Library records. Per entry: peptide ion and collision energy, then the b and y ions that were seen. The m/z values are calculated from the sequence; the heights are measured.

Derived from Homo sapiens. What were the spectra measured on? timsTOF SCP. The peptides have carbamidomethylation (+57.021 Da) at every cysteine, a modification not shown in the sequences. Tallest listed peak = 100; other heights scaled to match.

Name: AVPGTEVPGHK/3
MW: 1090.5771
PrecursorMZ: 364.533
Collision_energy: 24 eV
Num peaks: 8
284.172 42 y(2)
341.193 58 y(3)
438.246 42 y(4)
461.243 63 y(9)^2
537.314 58 y(5)
555.277 100 b(6)
767.405 46 y(7)
824.426 28 y(8)

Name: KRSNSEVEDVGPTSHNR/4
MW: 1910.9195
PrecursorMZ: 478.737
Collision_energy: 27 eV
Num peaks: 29
285.203 53 b(2)
289.162 45 y(2)
351.680 44 b(6)^2
356.180 100 y(6)^2
384.691 77 y(7)^2
401.214 52 b(7)^2
426.221 34 y(3)
434.225 65 y(8)^2
465.736 43 b(8)^2
486.278 60 b(4)
491.739 63 y(9)^2
513.253 73 y(4)
523.249 34 b(9)^2
556.260 69 y(10)^2
572.783 43 b(10)^2
573.310 50 b(5)
601.294 28 b(11)^2
605.794 52 y(11)^2
614.300 38 y(5)
670.315 26 y(12)^2
702.353 51 b(6)
711.353 48 y(6)
768.375 98 y(7)
770.853 8 y(14)^2
801.421 28 b(7)
867.443 18 y(8)
930.464 42 b(8)
982.470 16 y(9)
1045.491 39 b(9)

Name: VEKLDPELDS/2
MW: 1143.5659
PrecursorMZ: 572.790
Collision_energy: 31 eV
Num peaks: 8
229.118 91 b(2)
334.161 70 y(3)
357.213 52 b(3)
470.297 74 b(4)
560.256 46 y(5)
585.324 100 b(5)
811.420 25 b(7)
924.504 64 b(8)

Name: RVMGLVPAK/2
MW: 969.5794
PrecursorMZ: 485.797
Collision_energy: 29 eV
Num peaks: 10
218.150 33 y(2)
315.203 82 y(3)
387.217 19 b(3)
414.271 20 y(4)
444.239 33 b(4)
557.323 100 b(5)
584.377 16 y(6)
656.391 75 b(6)
814.486 23 y(8)
824.481 25 b(8)

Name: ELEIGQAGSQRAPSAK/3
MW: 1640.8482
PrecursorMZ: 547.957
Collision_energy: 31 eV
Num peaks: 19
243.134 12 b(2)
402.235 23 y(4)
451.246 32 y(9)^2
473.272 26 y(5)
485.261 33 b(4)
486.765 67 y(10)^2
542.282 54 b(5)
550.794 43 y(11)^2
579.305 100 y(12)^2
629.373 24 y(6)
635.847 43 y(13)^2
670.341 42 b(6)
700.368 35 y(14)^2
756.910 27 y(15)^2
757.432 34 y(7)
844.464 18 y(8)
901.485 10 y(9)
972.522 32 y(10)
1157.602 23 y(12)